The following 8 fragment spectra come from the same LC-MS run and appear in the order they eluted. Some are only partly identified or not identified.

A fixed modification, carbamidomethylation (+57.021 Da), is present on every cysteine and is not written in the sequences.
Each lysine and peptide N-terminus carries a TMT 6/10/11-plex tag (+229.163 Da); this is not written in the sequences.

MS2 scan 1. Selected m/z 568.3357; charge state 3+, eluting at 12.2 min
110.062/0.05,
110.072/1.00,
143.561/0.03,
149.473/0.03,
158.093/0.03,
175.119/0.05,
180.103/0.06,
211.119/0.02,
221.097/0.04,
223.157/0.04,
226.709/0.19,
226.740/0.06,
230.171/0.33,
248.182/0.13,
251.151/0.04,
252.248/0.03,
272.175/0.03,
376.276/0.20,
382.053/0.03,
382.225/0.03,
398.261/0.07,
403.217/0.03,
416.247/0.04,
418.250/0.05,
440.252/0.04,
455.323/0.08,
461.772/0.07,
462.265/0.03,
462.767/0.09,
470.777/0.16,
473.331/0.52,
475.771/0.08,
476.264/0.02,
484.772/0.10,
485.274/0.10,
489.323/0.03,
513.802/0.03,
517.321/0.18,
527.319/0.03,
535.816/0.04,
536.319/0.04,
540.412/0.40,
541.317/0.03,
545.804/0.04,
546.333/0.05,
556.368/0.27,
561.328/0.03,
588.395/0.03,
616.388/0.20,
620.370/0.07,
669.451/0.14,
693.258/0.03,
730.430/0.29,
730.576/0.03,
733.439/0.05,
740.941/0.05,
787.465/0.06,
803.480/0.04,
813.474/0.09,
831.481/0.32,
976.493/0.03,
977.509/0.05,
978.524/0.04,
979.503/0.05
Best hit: STVVNTHLM[+15.9949]PK via the M+2 peak (90%)
Monoisotopic mass: 1699.9697 Da
Bonds covered: 10 of 10
Observed mass: 1701.985 Da (M+2 peak)
Residues the ladder does not order: none
Fragment assignments: 110.072 (immonium H) | 223.157 (internal-HL-CO) | 230.171 (cleaved tag) | 251.151 (internal-HL) | 376.276 (y1) | 418.250 (b2) | 455.323 (y2-H2O) | 462.265 (y10+++) | 473.331 (y2) | 475.771 (b7-H2O++) | 476.264 (b7-NH3++) | 484.772 (b7++) | 485.274 (b7++ M+1) | 489.323 (a3) | 517.321 (b3) | 541.317 (b8++) | 546.333 (precursor-CH4SO+++) | 556.368 (y3-CH4SO) | 588.395 (a4) | 616.388 (b4) | 620.370 (y3) | 669.451 (y4-CH4SO) | 730.430 (b5) | 733.439 (y4) | 803.480 (a6) | 813.474 (b6-H2O) | 831.481 (b6)

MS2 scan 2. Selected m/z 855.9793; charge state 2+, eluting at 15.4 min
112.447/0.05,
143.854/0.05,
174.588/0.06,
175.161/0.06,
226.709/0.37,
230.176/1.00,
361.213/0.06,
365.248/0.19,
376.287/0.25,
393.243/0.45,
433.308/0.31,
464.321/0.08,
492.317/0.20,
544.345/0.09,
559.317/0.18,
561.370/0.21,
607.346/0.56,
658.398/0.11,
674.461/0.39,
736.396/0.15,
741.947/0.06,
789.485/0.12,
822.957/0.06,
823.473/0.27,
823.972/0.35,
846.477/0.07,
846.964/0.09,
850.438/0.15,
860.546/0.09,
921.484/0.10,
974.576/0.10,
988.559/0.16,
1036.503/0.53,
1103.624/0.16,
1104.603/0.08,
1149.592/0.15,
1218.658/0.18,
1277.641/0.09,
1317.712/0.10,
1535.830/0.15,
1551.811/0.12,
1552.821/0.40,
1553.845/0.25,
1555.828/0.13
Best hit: YVDENADIQGK via the M+1 peak (99%)
Monoisotopic mass: 1708.9038 Da
Bonds covered: 10 of 10
Species: Arabidopsis thaliana
Observed mass: 1709.944 Da (M+1 peak)
Residues the ladder does not order: none
Fragment assignments: 230.176 (cleaved tag) | 365.248 (a1) | 376.287 (y1) | 393.243 (b1) | 433.308 (y2) | 464.321 (a2) | 492.317 (b2) | 544.345 (y3-NH3) | 561.370 (y3) | 607.346 (b3) | 674.461 (y4) | 736.396 (b4) | 789.485 (y5) | 846.477 (precursor-H2O++) | 846.964 (precursor-NH3++) | 850.438 (b5) | 860.546 (y6) | 921.484 (b6) | 974.576 (y7) | 1036.503 (b7) | 1103.624 (y8) | 1149.592 (b8) | 1218.658 (y9) | 1277.641 (b9) | 1317.712 (y10)

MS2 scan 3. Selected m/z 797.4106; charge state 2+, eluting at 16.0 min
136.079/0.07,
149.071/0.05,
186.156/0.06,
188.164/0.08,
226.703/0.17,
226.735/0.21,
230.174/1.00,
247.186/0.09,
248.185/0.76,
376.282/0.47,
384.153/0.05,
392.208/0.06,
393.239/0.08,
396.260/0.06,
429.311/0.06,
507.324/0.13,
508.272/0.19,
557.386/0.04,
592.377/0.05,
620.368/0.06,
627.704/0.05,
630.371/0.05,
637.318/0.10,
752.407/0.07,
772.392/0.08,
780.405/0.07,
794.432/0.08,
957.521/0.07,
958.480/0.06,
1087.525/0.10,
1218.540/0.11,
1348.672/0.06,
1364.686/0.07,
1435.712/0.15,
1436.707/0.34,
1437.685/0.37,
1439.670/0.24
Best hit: YN[+0.9840]EYGTEMK (99%)
Monoisotopic mass: 1592.7798 Da
Bonds covered: 6 of 8
Observed mass: 1592.807 Da
Residues the ladder does not order: G5-E7
Fragment assignments: 136.079 (immonium Y) | 230.174 (cleaved tag) | 376.282 (y1) | 393.239 (b1) | 507.324 (y2) | 508.272 (b2) | 637.318 (b3) | 794.432 (y5) | 957.521 (y6) | 1218.540 (b8)

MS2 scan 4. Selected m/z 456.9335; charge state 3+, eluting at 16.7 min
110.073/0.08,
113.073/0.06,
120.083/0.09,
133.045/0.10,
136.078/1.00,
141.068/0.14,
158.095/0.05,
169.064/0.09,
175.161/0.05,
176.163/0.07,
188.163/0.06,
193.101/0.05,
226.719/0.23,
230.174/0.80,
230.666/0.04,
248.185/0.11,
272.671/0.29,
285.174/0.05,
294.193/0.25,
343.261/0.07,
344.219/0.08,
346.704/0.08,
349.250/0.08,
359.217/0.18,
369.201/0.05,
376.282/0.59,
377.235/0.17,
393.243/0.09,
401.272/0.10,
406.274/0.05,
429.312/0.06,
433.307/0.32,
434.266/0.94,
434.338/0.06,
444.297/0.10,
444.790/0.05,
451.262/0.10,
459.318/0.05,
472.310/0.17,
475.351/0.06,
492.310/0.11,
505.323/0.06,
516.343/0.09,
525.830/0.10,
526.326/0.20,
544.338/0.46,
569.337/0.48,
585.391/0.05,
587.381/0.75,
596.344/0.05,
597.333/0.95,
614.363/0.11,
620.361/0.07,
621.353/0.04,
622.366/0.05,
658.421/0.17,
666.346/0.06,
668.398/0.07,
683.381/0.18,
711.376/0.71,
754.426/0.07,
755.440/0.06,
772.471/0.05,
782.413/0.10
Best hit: FGYNAAT[-18.0106]GK (90%)
Monoisotopic mass: 1367.7603 Da
Bonds covered: 7 of 8
Observed mass: 1367.779 Da
Residues the ladder does not order: F1-G2
Fragment assignments: 113.073 (internal-T[-18.0106]G-CO) | 120.083 (immonium F) | 136.078 (immonium Y) | 141.068 (internal-T[-18.0106]G) | 230.174 (cleaved tag) | 294.193 (y4++) | 349.250 (a1) | 376.282 (y1) | 406.274 (a2) | 433.307 (y2) | 434.266 (b2) | 451.262 (precursor-NH3+++) | 516.343 (y3) | 569.337 (a3) | 587.381 (y4) | 597.333 (b3) | 658.421 (y5) | 683.381 (a4) | 711.376 (b4) | 754.426 (a5) | 755.440 (y6-NH3) | 772.471 (y6) | 782.413 (b5)

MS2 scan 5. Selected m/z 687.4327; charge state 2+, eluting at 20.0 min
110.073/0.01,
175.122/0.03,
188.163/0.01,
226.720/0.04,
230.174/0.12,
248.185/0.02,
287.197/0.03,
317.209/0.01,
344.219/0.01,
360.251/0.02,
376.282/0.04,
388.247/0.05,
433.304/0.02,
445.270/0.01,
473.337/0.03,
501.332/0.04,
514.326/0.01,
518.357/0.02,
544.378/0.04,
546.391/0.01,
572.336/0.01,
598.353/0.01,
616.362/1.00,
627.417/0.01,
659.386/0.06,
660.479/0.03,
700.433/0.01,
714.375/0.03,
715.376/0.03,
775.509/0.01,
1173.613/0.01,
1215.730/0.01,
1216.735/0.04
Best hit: SQGPDLLGK via the M+1 peak (85%); alternatively another sequence or form (15%)
Monoisotopic mass: 1371.8128 Da
Bonds covered: 6 of 8
Observed mass: 1372.851 Da (M+1 peak)
Residues the ladder does not order: G3-D5
Fragment assignments: 230.174 (cleaved tag) | 317.209 (b1) | 376.282 (y1) | 433.304 (y2) | 445.270 (b2) | 546.391 (y3) | 714.375 (b5) | 715.376 (b5 M+1)

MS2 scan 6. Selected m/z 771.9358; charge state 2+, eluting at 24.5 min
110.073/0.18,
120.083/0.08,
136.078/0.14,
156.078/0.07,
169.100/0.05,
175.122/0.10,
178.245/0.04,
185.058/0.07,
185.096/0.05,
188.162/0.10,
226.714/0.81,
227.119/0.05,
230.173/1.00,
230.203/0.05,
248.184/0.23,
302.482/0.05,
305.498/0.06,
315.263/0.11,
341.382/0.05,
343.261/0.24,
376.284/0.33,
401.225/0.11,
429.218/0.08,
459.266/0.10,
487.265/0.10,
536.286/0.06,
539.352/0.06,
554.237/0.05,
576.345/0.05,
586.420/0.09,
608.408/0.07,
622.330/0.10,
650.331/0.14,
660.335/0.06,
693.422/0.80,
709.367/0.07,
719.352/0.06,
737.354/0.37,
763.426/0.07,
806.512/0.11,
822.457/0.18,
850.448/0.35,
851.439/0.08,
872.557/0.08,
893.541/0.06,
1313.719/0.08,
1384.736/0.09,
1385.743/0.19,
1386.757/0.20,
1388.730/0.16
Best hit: PCYSLPGYK (99%)
Monoisotopic mass: 1541.8318 Da
Bonds covered: 6 of 8
Observed mass: 1541.857 Da
Residues the ladder does not order: P1-C2, P6-G7
Fragment assignments: 136.078 (immonium Y) | 230.173 (cleaved tag) | 376.284 (y1) | 459.266 (a2) | 487.265 (b2) | 539.352 (y2) | 622.330 (a3) | 650.331 (b3) | 693.422 (y4) | 709.367 (a4) | 719.352 (b4-H2O) | 737.354 (b4) | 763.426 (precursor-NH3++) | 806.512 (y5) | 822.457 (a5) | 850.448 (b5) | 851.439 (b5 M+1) | 893.541 (y6)

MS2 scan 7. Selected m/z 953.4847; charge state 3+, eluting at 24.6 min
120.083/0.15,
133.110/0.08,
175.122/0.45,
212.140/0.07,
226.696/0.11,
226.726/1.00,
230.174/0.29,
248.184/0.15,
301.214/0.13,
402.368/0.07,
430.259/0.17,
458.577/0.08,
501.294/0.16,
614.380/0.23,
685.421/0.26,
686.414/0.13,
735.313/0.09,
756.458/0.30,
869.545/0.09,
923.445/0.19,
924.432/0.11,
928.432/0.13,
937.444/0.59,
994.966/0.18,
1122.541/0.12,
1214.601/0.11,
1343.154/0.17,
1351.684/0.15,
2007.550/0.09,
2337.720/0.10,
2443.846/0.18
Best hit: AEALAALN[+0.9840]SAFNSSSNRPAYSSQDR via the M+1 peak (80%); alternatively another sequence or form (20%)
Observed mass: 2857.432 Da (M+1 peak)
Fragment assignments: 120.083 (immonium F) | 175.122 (y1) | 230.174 (cleaved tag) | 301.214 (b1) | 430.259 (b2) | 501.294 (b3) | 614.380 (b4) | 685.421 (b5) | 686.414 (b5 M+1) | 756.458 (b6) | 869.545 (b7) | 923.445 (y8) | 928.432 (y17-H2O++) | 937.444 (y17++) | 994.966 (y18++) | 1122.541 (y21++) | 1214.601 (y23++)

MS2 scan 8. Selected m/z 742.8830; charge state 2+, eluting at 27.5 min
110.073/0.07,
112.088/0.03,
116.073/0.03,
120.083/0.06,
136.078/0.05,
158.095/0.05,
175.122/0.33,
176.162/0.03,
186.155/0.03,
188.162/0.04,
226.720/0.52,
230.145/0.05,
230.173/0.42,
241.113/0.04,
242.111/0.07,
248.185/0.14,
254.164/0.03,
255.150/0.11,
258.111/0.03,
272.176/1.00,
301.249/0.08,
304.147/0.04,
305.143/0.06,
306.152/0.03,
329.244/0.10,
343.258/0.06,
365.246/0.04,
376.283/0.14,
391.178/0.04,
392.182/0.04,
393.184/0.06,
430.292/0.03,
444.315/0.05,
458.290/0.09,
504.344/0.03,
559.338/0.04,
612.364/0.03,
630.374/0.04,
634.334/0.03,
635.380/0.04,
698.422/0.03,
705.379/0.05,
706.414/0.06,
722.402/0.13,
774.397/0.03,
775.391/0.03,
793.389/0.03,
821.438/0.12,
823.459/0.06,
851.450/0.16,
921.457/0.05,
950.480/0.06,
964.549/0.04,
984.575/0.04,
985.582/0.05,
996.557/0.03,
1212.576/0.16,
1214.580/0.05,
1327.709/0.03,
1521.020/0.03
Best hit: VETFDEFDPR via the M+1 peak (99%)
Monoisotopic mass: 1482.7194 Da
Bonds covered: 8 of 9
Observed mass: 1483.751 Da (M+1 peak)
Residues the ladder does not order: F7-D8
Fragment assignments: 112.088 (immonium R-NH3) | 120.083 (immonium F) | 158.095 (y1-NH3) | 175.122 (y1) | 230.173 (cleaved tag) | 254.164 (y2-H2O) | 255.150 (y2-NH3) | 272.176 (y2) | 301.249 (a1) | 329.244 (b1) | 430.292 (a2) | 458.290 (b2) | 559.338 (b3) | 706.414 (b4) | 821.438 (b5) | 950.480 (b6) | 1212.576 (b8)

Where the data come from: Sample origin: Arabidopsis thaliana. The study compares the proteome response to endoplasmic reticulum stress, induced by tunicamycin, in seedlings of two Arabidopsis ecotypes (Col and Ler) differing in stress sensitivity, with a bzip28 bzip60 double mutant in the Col background as a further control. Untreated and treated seedlings were analysed in three biological replicates using TMT isobaric labelling, so each run holds a mix of conditions. Experimental condition: material: whole seedlings. Proteolysis: trypsin. Spectra were acquired by HCD fragmentation; the instrument was Q Exactive.